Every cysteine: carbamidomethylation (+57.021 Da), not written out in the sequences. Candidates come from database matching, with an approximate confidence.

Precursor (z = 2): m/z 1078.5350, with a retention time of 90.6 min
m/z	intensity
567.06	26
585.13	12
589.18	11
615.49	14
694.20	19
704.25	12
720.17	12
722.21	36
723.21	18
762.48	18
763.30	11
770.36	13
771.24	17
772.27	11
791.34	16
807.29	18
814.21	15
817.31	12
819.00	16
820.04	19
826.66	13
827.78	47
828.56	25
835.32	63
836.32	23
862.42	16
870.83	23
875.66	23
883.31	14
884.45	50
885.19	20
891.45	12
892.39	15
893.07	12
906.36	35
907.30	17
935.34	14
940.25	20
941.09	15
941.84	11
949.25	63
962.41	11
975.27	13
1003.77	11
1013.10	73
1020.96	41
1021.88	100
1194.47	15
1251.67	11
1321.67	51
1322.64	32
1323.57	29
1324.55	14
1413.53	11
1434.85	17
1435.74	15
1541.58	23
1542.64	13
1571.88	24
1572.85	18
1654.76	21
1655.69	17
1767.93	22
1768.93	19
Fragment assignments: 615.49 -> y5 | 962.41 -> y8 | 1321.67 -> y11 | 1434.85 -> y12 | 1571.88 -> y13 | 1020.96 -> y17(2+) | 585.13 -> b5 | 722.21 -> b6 | 835.32 -> b7 | 906.36 -> b8 | 1194.47 -> b10 | 1541.58 -> b13 | 1654.76 -> b14 | 827.78 -> b14(2+) | 1767.93 -> b15 | 884.45 -> b15(2+) | 949.25 -> b16(2+) | 1013.10 -> b17(2+) | 704.25 -> b6-18 | 817.31 -> b7-18 | 694.20 -> a6 | 807.29 -> a7 | 723.21 -> b6 13C | 836.32 -> b7 13C | 907.30 -> b8 13C | 1322.64 -> y11 13C | 1435.74 -> y12 13C | 1542.64 -> b13 13C | 1572.85 -> y13 13C | 1655.69 -> b14 13C | 1768.93 -> b15 13C
Rank 1: DCHTAHIACKFAELIEKI, 99%
Molecular formula: C94H150N26O28S2
Calculated monoisotopic mass: 2155.0554 Da
Precursor mass error: +0.0 ppm
Intensity explained: 58%
Backbone bonds with an ion: 11 of 17
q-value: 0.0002
Residues whose order the peaks leave open: C2-A5, C9-K10, F11-E13

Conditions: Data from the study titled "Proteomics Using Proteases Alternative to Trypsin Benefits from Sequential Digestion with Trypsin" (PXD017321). The sample was prepared from Schizosaccharomyces pombe OY26. Sample conditions: strain: oy26; material: whole cell lysate; extract: in-gel digest with AspN. Protease: Asp-N. Recorded with CID fragmentation (instrument: LTQ Orbitrap Elite). Expect fragment mass errors of up to 0.5 m/z.